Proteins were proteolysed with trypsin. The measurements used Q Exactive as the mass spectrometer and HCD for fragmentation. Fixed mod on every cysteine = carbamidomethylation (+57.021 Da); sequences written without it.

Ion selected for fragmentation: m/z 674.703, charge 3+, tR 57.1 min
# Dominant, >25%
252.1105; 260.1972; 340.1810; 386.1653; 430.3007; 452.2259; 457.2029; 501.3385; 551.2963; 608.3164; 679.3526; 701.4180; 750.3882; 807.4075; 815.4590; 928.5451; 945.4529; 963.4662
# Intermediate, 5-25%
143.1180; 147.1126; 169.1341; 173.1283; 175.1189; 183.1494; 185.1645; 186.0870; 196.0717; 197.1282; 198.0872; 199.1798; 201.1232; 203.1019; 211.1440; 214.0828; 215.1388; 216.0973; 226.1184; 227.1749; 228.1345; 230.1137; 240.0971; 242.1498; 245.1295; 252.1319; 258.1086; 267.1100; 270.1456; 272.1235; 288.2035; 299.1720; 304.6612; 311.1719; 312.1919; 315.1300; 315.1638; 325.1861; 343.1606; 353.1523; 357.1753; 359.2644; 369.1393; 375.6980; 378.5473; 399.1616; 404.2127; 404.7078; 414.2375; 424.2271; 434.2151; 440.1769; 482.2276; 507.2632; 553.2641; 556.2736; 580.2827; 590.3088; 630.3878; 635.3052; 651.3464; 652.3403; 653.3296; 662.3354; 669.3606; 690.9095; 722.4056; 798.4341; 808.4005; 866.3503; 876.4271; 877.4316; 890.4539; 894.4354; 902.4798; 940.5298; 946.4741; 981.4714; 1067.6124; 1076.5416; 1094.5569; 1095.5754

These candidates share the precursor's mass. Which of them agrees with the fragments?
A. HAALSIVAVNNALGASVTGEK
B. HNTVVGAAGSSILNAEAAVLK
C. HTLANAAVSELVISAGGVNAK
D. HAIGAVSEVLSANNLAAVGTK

Selected: B, HNTVVGAAGSSILNAEAAVLK.

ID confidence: firm
Annotation: y1 at 147.1126 | int(TV-CO) at 173.1283 | int(NA) at 186.0870 | int(NT-H2O) at 198.0872 | int(IL-CO) at 199.1798 | int(TV) at 201.1232 | int(NT) at 216.0973 | int(IL) at 227.1749 | int(LN) at 228.1345 | int(AAV) at 242.1498 | b2 at 252.1105 | y2 at 260.1972 | int(AEA) at 272.1235 | int(LNA) at 299.1720 | b6 2+ at 304.6612 | int(NAE) at 315.1300 | int(NTV) at 315.1638 | b7 2+ at 340.1810 | int(AEAA) at 343.1606 | b3 at 353.1523 | y3 at 359.2644 | b8 2+ at 375.6980 | int(NAEA) at 386.1653 | b9 2+ at 404.2127 | int(NTVV) at 414.2375 | a4 at 424.2271 | y4 at 430.3007 | b4-H2O at 434.2151 | b4 at 452.2259 | b11-H2O 2+ at 482.2276 | y5 at 501.3385 | b5 at 551.2963 | b6-H2O at 590.3088 | b6 at 608.3164 | y6 at 630.3878 | b14-H2O 2+ at 652.3403 | b7-NH3 at 662.3354 | b7 at 679.3526 | y7 at 701.4180 | b8 at 750.3882 | y8-NH3 at 798.4341 | b9 at 807.4075 | y8 at 815.4590 | b10-H2O at 876.4271 | b10-H2O isotope at 877.4316 | b10 at 894.4354 | y9 at 928.5451 | b11-H2O at 963.4662 | b11 at 981.4714 | b12-H2O at 1076.5416 | b12 at 1094.5569